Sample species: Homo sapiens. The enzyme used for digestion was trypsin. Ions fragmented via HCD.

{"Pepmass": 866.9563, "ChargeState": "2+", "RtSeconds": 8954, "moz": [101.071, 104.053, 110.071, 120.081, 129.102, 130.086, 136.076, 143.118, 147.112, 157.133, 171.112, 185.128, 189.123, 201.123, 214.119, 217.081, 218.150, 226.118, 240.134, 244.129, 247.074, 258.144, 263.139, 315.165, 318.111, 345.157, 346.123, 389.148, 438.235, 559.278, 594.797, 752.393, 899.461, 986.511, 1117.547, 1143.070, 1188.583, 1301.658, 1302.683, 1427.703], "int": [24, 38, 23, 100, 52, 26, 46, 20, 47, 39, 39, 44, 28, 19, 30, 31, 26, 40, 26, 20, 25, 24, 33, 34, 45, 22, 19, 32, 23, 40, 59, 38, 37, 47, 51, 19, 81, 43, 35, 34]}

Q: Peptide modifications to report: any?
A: Nope.

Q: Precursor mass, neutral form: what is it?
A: Taking the proton mass 1.00728 off the m/z and then multiplying by 2 gives 1731.898 Da.

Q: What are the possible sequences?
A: DMAAVQRTLMALGSVAV - secure, 99%

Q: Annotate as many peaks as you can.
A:
101.071	Imm-Q
104.053	Imm-M
171.112	y2-H2O
189.123	y2
226.118	int GSV-H2O
240.134	int LGS-H2O
244.129	int GSV
247.074	b2
258.144	int LGS
315.165	int GSVA
318.111	b3
389.148	b4
559.278	b10++
594.797	b11++
986.511	b9
1117.547	b10
1188.583	b11
1301.658	b12
1427.703	b14-H2O

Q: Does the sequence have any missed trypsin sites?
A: Yes, 1: after R7.

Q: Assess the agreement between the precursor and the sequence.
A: The calculated m/z comes out at 866.9579, for an error of -1.8 ppm.

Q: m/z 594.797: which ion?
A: The ion at m/z 594.797 is b11++, corresponding to the first 11 residues (DMAAVQRTLMA), charge 2+.

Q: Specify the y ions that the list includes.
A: y2.